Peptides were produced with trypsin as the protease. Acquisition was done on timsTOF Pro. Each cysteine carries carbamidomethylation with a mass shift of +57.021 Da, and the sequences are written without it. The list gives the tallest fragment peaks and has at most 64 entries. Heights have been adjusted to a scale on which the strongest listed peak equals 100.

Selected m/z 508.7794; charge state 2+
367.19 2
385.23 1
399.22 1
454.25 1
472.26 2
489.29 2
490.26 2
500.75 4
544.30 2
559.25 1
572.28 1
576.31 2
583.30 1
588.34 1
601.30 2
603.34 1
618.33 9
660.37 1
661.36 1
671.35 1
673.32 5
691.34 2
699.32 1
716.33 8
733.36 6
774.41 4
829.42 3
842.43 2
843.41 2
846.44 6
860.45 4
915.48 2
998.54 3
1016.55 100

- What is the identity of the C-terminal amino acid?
  Arginine (R).

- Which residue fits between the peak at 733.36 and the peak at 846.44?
  The peaks are 113.08 apart, matching leucine or isoleucine (L/I) with residue mass 113.08.

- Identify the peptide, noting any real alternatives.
  GLIDESARR, probability 99%

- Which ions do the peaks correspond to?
  y_6^2+ 367.19 | y_3-17 385.23 | b_4 399.22 | y_4-17 472.26 | y_4 489.29 | y_5-17 601.30 | y_5 618.33 | y_6-17 716.33 | y_6 733.36 | y_7-17 829.42 | b_8 842.43 | y_7 846.44 | parent 1016.55
Likely co-fragmented peptide: AAVNGLTAGGGK (2+), giving y_6 490.26 | y_7 603.34 | y_8 660.37 | y_9 774.41